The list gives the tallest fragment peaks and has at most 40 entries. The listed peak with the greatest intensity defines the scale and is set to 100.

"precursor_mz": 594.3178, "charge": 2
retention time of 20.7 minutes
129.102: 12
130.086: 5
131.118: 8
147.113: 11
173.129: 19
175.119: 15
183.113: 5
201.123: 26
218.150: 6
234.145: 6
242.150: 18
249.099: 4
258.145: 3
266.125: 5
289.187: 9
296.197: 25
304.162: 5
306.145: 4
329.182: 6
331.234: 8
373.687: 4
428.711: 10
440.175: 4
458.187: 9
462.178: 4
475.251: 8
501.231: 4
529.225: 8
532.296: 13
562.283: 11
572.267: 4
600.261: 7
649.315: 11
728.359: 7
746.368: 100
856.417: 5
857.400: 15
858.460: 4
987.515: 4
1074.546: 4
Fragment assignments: y1-H2O+ 129.10, y1-NH3+ 130.09, y1+ 147.11, a2+ 173.13, b2-H2O+ 183.11, b2+ 201.12, y2+ 218.15, LQ internal 242.15, y3+ 289.19, b3-H2O+ 296.20, SLQ internal 329.18, y8++ 373.69, y9-H2O++ 428.71, PSSGE internal 458.19, y5+ 475.25, PSSGEA internal 529.23, y6+ 562.28, y7+ 649.32, y8-H2O+ 728.36, y8+ 746.37, y9-H2O+ 856.42, y9-NH3+ 857.40, y10+ 987.52, y11+ 1074.55
Proposed sequence: LSLQPSSGEAAK
Assignment confidence: 99%
Modifications: none
Intensity explained: 78%
Backbone bonds with an ion: 9 of 11
Species: Homo sapiens
Measured neutral mass: 1186.621 Da
Order not shown by the fragments: L3-Q4, G8-E9

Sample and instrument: Sample species: Homo sapiens. Protein digestion was performed with trypsin. These are HCD spectra.